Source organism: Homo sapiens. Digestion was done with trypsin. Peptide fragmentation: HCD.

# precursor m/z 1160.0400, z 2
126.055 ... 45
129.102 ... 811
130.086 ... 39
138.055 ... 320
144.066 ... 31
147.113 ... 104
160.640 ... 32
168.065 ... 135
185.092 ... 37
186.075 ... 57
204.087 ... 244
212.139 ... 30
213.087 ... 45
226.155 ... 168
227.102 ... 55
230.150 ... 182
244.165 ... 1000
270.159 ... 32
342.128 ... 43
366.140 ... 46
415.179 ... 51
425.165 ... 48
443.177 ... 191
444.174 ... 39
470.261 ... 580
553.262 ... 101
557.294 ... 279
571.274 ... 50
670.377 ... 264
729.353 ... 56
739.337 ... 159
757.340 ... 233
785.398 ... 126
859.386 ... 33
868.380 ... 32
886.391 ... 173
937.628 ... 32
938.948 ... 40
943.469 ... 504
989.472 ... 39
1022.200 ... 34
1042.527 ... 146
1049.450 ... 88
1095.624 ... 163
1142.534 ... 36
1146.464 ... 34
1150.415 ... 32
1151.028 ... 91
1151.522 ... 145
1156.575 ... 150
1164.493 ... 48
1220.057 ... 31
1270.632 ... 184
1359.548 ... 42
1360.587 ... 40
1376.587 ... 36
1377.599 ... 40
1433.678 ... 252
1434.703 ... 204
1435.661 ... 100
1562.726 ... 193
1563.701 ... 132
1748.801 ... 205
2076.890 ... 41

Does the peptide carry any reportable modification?
Yes, record cyclisation to pyroglutamate on the N-terminus.

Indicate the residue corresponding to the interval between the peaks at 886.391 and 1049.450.
The separation is 163.059, consistent with tyrosine (Y) at residue mass 163.063.

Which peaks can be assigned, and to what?
- y1-H2O+, 129.102
- y1-NH3+, 130.086
- y1+, 147.113
- a2+, 185.092
- internal TK-H2O, 212.139
- b2+, 213.087
- y2-H2O+, 226.155
- internal PE, 227.102
- internal TK, 230.150
- y2+, 244.165
- b3+, 342.128
- a4+, 415.179
- b4-H2O+, 425.165
- b4+, 443.177
- y4+, 470.261
- b5-H2O+, 553.262
- y5+, 557.294
- b5+, 571.274
- y6+, 670.377
- a6+, 729.353
- b6-H2O+, 739.337
- b6+, 757.340
- y7+, 785.398
- b7-H2O+, 868.380
- b7+, 886.391
- y16++, 938.948
- y9+, 943.469
- y17++, 989.472
- y10+, 1042.527
- b8+, 1049.450
- b9-NH3+, 1146.464
- p-H2O++, 1151.028
- p-NH3++, 1151.522
- y11+, 1156.575
- y12+, 1270.632
- b11+, 1376.587
- b11+ 13C, 1377.599
- y13+, 1433.678
- y14+, 1562.726
- y15+, 1748.801

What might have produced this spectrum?
(-17.03)-QTETKWEYNNVGTDLSPEPK - very high, 99%

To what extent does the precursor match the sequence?
Theory gives m/z 1160.0424; the error is then -2.1 ppm.

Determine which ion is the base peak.
The peak at m/z 244.165 is the ion y2+, which here means the last 2 residues (PK), charge 1+.

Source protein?
Leucine-rich repeat-containing protein 37A (LRRC37A, A6NMS7), residues 1440 to 1459 (shared; other genes: 2).

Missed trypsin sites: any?
Yes, 1; the enzyme did not cut after K5.